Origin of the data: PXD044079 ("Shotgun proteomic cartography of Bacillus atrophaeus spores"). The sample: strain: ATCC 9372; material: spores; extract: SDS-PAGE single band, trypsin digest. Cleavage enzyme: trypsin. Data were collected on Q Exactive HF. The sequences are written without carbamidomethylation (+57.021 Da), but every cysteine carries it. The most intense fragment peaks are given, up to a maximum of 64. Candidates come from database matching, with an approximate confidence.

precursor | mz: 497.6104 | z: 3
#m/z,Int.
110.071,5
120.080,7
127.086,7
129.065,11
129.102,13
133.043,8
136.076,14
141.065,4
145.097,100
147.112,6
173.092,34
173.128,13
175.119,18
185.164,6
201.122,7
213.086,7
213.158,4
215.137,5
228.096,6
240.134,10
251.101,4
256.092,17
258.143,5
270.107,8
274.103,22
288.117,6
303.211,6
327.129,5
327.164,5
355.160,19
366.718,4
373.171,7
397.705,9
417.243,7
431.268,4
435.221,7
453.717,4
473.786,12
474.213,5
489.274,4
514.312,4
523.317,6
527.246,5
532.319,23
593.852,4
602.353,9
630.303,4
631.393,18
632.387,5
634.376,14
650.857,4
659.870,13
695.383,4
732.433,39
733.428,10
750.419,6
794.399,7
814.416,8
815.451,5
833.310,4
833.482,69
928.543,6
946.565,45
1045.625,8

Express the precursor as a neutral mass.
Neutral mass = 3 × (m/z − 1.00728) = 1489.809 Da.

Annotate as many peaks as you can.
175.119,y1 +R
303.211,y2 +K
431.268,y3 +Q
532.319,y4 +T
631.393,y5 +V
732.433,y6 +T
366.718,y6++
833.482,y7 +T
417.243,y7++
946.565,y8 +L
473.786,y8++
1045.625,y9 +V
523.317,y9++
602.353,y11++ +GT
659.870,y12++ +D
695.383,y13++ +A
173.092,b2 +TA
288.117,b3 +D
514.312,y4-H2O
928.543,y8-H2O
593.852,y11-NH3++
650.857,y12-H2O++
270.107,b3-H2O
327.129,b4-H2O
527.246,b6-H2O
145.097,a2
173.128,int TV-CO
185.164,int VL-CO
201.122,int TV
213.158,int VL
215.137,int LT
240.134,int GTV-H2O
256.092,int DGT-H2O
258.143,int GTV
274.103,int DGT
373.171,int DGTV

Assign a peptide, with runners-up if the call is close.
* TADGTVLTTVTQKR: secure

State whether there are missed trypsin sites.
The missed-cleavage count is 1, with no cut after K13.

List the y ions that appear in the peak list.
y1, y2, y3, y4, y5, y6, y7, y8, y9, y11, y12 and y13.

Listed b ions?
b2 and b3.

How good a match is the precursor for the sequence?
Calc. m/z 497.6106, error -0.4 ppm.